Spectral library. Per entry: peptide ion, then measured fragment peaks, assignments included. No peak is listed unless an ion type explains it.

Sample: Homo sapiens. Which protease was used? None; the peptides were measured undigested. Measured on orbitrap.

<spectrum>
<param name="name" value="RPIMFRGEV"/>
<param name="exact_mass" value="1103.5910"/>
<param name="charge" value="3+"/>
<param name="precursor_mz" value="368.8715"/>
<mz>84.044 86.097 102.055 104.053 112.087 118.086 120.081 187.071 229.118 237.134 254.161 304.177 339.250 349.234 367.245 401.231 429.745 443.224 460.254 470.290 490.241 498.283 589.309 607.319 645.351 720.353 738.359 841.454 959.524 987.521 1104.599</mz>
<intensity>38 580 48 562 75 193 437 31 25 42 520 39 195 124 919 91 27 29 93 70 90 95 159 814 30 49 258 21 999 567 223</intensity>
<label>"Imm-E-H2O" "Imm-L/I" "Imm-E" "Imm-M" "Imm-R-NH3" "y1" "Imm-F" "internal GE" "y2-H2O" "b2-NH3" "b2" "internal FR" "a3" "b3-H2O" "b3" "b6++" "b7++" "y4-NH3" "y4" "a4" "internal FRGE" "b4" "y5-H2O" "y5" "b5" "y6-H2O" "y6" "b7-NH3" "a8" "b8" "prec"</label>
</spectrum>
Reliability: 0.99

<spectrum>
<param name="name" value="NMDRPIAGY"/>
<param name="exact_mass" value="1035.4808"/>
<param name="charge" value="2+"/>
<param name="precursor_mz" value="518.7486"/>
<mz>86.097 87.056 88.040 101.071 104.053 129.066 136.076 182.081 218.096 239.102 310.139 676.378 699.356 727.357 770.397 781.362 791.403 798.389 838.393 855.405 922.433</mz>
<intensity>618 92 147 89 63 53 719 999 167 417 52 86 175 130 212 56 585 222 46 160 310</intensity>
<label>"Imm-L/I" "a1" "Imm-D" "internal AG-CO" "Imm-M" "internal AG" "Imm-Y" "y1" "a2" "y2" "y3" "y6" "a6" "b6" "a7" "b7-NH3" "y7" "b7" "b8-NH3" "b8" "y8"</label>
</spectrum>
Reliability: 0.99

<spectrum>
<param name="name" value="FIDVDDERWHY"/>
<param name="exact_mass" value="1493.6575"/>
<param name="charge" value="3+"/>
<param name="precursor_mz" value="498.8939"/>
<mz>110.072 120.081 136.076 182.081 187.108 201.124 215.103 229.118 233.165 319.140 510.712 661.321 790.363 905.399 1020.419 1119.486 1234.509</mz>
<intensity>120 999 680 535 329 48 67 46 344 59 39 54 158 82 233 101 286</intensity>
<label>"Imm-H" "Imm-F" "Imm-Y" "y1" "internal DV-CO" "internal ID-CO" "internal DV" "internal ID" "a2" "y2" "y7++" "y4" "y5" "y6" "y7" "y8" "y9"</label>
</spectrum>
Reliability: 0.99

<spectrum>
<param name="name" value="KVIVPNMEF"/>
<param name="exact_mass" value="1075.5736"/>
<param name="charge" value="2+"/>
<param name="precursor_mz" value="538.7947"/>
<mz>84.081 86.097 87.056 102.055 104.053 120.081 166.086 277.118 323.243 341.254 343.144 412.327 440.322 472.184 634.386 637.266 651.420 782.460 911.505</mz>
<intensity>454 999 37 243 341 505 563 301 48 101 231 131 431 279 51 134 490 193 42</intensity>
<label>"Imm-K-NH3" "Imm-L/I" "Imm-N" "Imm-E" "Imm-M" "Imm-F" "y1" "y2-H2O" "b3-H2O" "b3" "internal PNM" "a4" "b4" "internal PNME" "b6-NH3" "y5" "b6" "b7" "b8"</label>
</spectrum>
Reliability: 0.99

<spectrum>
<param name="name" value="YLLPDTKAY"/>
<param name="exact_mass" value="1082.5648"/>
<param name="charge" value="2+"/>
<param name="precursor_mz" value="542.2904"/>
<mz>84.081 86.097 136.076 182.081 212.139 213.087 230.149 249.159 277.154 301.188 314.134 381.212 416.214 427.220 442.228 482.258 513.267 597.288 676.330 694.339 807.422</mz>
<intensity>77 644 735 107 43 67 149 999 711 21 112 73 24 16 190 136 232 46 26 744 110</intensity>
<label>"Imm-K-NH3" "Imm-L/I" "Imm-Y" "y1" "internal TK-H2O" "internal PD" "internal TK" "a2" "b2" "internal TKA" "internal PDT" "y3" "internal DTKA" "internal LPDT" "internal PDTK" "y4" "internal PDTKA" "y5" "y6-H2O" "y6" "y7"</label>
</spectrum>
Reliability: 0.99